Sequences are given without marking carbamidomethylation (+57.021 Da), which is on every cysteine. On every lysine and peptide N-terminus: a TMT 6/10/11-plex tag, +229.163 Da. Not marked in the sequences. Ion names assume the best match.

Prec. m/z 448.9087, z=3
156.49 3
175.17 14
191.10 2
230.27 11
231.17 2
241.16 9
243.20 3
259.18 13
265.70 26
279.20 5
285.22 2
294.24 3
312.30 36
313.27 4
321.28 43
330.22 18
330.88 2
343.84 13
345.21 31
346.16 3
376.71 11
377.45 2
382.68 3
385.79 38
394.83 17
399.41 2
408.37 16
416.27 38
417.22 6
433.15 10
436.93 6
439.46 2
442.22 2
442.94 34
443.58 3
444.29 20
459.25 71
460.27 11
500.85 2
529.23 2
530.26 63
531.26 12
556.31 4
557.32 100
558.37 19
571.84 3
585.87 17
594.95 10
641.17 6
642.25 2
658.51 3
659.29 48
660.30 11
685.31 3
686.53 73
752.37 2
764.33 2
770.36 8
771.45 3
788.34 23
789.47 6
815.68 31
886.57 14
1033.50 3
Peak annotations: 175.17 (y1); 230.27 (y3 2+); 265.70 (y4 2+); 294.24 (y2-H2O); 312.30 (y2); 330.22 (y5 2+); 343.84 (b4 2+); 345.21 (b1); 394.83 (y6 2+); 399.41 (b5-H2O 2+); 408.37 (b5 2+); 416.27 (a2); 442.94 (p-H2O 3+); 444.29 (b2); 459.25 (y3); 460.27 (y3 13C); 500.85 (y8 2+); 530.26 (y4); 531.26 (y4 13C); 557.32 (b3); 558.37 (b3 13C); 585.87 (b8 2+); 659.29 (y5); 660.30 (y5 13C); 686.53 (b4); 770.36 (y6-H2O); 771.45 (y6-H2O 13C); 788.34 (y6); 789.47 (y6 13C); 886.57 (b6); 1033.50 (b7)
Peptide call: DVIEEAFHR [firm]
Modified residues: only the fixed ones | Formula: C57[13C]4H94N15[15N]O18 | Monoisotopic mass: 1343.7037 Da | Precursor mass error: +0.5 ppm | Bond coverage: 8 of 8 | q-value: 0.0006 | From protein: V-type proton ATPase subunit F (PAPYR_10878, A0ABQ8UA00)

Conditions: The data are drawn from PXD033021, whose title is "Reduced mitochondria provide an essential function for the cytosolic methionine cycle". The origin of the sample is Paratrimastix pyriformis. The study maps the subcellular proteome of the free-living anaerobic flagellate Paratrimastix pyriformis, which has reduced mitochondria, using LOPIT. Differential centrifugation fractions were TMT-labelled, pooled into one multiplex and split into high-pH reversed-phase fractions, to assign proteins to organelles including those of one-carbon folate metabolism. Conditions of this sample: material: cells; tmt channels: differential centrifugation subcellular fractions (LOPIT). The protease here was trypsin. Instrument: Orbitrap Fusion, CID. Fragment masses are of low resolution, good to about 0.5 m/z.